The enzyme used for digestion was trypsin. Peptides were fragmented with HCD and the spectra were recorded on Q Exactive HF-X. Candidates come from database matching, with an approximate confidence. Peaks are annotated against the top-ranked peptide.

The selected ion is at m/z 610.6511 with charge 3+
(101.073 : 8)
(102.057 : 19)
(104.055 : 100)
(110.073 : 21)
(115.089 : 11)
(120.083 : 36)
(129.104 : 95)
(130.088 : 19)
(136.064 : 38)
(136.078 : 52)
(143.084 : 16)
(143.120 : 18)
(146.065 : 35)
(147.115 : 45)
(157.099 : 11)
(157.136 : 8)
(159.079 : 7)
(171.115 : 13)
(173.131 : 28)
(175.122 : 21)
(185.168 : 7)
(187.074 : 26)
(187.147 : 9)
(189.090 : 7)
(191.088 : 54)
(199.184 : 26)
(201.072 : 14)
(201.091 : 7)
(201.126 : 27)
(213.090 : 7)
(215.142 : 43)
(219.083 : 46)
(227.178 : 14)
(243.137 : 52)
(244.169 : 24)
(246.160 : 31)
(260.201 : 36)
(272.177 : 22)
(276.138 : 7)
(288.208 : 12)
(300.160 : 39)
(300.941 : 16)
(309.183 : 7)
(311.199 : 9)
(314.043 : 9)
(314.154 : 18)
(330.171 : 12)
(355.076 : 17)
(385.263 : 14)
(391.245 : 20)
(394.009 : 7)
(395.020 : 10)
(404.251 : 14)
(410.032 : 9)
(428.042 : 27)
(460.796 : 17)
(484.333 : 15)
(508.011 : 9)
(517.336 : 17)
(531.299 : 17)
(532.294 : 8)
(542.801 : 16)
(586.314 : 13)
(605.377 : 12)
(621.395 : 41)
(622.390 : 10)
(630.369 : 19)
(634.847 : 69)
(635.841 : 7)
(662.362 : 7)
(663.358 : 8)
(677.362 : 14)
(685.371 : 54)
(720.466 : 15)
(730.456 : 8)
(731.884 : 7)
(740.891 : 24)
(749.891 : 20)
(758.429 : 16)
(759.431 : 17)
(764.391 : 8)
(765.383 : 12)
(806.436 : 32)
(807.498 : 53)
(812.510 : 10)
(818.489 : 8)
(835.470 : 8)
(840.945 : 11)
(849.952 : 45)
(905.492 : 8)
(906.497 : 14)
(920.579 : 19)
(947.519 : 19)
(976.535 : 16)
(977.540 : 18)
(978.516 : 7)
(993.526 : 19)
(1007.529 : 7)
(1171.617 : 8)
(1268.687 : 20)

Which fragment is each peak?
147.115 → y1
260.201 → y2
391.245 → y3
605.377 → y5
818.489 → y7
542.801 → y9²⁺
1171.617 → y10
586.314 → y10²⁺
1268.687 → y11
634.847 → y11²⁺
685.371 → y12²⁺
749.891 → y13²⁺
806.436 → y14²⁺
849.952 → y15²⁺
219.083 → b2
129.104 → y1-H2O
130.088 → y1-NH3
740.891 → y13-H2O²⁺
840.945 → y15-H2O²⁺
201.072 → b2-H2O
314.154 → b3-H2O
191.088 → a2
330.171 → int(SLE)
102.057 → E immonium
104.055 → M immonium
110.073 → H immonium

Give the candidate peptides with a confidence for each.
#1 MSLETPSHENVTIMLK, confident

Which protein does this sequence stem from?
DUF1128 domain-containing protein (BTBSAS_10187, A0A2X0QXI1, Brochothrix thermosphacta), residues 1 to 16; number of other genes with the same peptide: 1.

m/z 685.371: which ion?
m/z 685.371 is due to y12²⁺, that is, the last 12 residues (TPSHENVTIMLK), charge 2+.

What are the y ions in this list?
y1, y2, y3, y5, y7, y9, y10, y11, y12, y13, y14 and y15.

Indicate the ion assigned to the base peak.
Identity of m/z 104.055: M immonium - the immonium ion of methionine.